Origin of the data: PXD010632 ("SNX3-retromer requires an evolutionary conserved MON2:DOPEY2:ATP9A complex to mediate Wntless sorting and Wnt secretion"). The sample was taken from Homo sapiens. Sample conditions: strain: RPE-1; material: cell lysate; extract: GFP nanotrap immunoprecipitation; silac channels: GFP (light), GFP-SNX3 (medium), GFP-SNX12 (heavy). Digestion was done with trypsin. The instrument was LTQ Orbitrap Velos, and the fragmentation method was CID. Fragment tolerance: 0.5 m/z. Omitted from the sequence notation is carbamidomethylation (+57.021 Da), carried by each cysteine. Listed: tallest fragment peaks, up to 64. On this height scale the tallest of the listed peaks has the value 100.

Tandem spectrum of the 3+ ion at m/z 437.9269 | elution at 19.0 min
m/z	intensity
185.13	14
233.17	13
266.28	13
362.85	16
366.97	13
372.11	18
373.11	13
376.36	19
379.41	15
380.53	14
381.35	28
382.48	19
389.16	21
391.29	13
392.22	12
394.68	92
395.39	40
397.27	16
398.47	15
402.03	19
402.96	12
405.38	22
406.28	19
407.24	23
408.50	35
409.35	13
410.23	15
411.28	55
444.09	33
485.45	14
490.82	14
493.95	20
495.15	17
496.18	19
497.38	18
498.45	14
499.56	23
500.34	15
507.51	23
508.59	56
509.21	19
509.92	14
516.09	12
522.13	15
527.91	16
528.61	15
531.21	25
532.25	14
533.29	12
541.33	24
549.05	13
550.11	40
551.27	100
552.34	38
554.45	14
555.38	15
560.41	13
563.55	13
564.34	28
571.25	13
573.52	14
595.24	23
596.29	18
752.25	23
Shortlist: {"ER[Label:13C(6)15N(4)]EAVR[Label:13C(6)15N(4)]PGVLR[Label:13C(6)15N(4)]": "99%"}
Calculated mass: 1310.7561 Da
Precursor error: +2.1 ppm
Intensity explained: 28%
Bonds covered: 7 of 10
From protein: 2-aminoethanethiol dioxygenase (ADO, Q96SZ5)
Protein positions: 161-171
Residues the ladder does not order: E1-R2, P7-G8, V9-L10
Peak identities:
y1: 185.13
b6(2+): 381.35
y3: 397.27
y7(2+): 408.50
y8(2+): 444.09
b4: 496.18
y9(2+): 508.59
y5: 551.27
y5 13C: 552.34
b10(2+): 564.34
b5: 595.24